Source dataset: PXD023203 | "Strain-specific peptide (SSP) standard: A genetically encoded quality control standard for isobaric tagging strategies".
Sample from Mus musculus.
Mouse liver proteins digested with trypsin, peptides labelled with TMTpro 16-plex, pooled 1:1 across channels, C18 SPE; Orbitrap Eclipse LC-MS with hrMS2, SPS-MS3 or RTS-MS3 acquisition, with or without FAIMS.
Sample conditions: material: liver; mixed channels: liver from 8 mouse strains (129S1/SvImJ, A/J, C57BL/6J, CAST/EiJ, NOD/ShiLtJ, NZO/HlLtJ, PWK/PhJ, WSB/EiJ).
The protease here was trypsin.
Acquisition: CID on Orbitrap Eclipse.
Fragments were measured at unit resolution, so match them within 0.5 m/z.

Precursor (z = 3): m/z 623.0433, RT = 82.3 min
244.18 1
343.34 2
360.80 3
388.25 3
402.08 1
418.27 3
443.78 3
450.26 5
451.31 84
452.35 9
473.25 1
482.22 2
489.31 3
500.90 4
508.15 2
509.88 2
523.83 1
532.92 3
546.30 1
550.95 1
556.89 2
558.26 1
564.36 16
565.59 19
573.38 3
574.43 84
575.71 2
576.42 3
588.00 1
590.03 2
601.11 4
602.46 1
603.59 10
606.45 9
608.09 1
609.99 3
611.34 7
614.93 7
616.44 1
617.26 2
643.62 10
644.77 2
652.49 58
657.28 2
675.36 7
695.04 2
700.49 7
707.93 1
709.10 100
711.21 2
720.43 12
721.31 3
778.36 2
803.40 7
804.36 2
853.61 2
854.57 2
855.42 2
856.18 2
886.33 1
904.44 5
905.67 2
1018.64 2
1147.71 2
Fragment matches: 451.31 (y1 +K[TMTpro]), 564.36 (y2 +L), 720.43 (y4 +VG), 360.80 (y4(2+)), 532.92 (y7(2+) +TNE), 418.27 (b1 +[TMTpro]-I), 489.31 (b2 +A), 576.42 (b3 +S), 675.36 (b4 +V), 803.40 (b5 +Q), 904.44 (b6 +T), 509.88 (b7(2+) +N), 1147.71 (b8 +E), 574.43 (b8(2+)), 652.49 (b10(2+) +VG), 709.10 (b11(2+) +L), 443.78 (b6-H2O(2+)), 500.90 (b7-H2O(2+)), 565.59 (b8-H2O(2+)), 614.93 (b9-H2O(2+)), 643.62 (b10-H2O(2+)), 452.35 (y1 13C), 721.31 (y4 13C), 804.36 (b5 13C)
Suggested sequence: [TMTpro]-IASVQTNEVGLK[TMTpro]
ID confidence: 0.99
Modified residues: a TMTpro tag on the N-terminus and a TMTpro tag on K12; Chemical formula: C70[13C]14H145N17[15N]4O25; Share of listed intensity explained: 81%; Cleavages seen: 10 of 11; Organism: Mus musculus; Observed mass: 1866.108 Da; Cleavage: one end was not made by the enzyme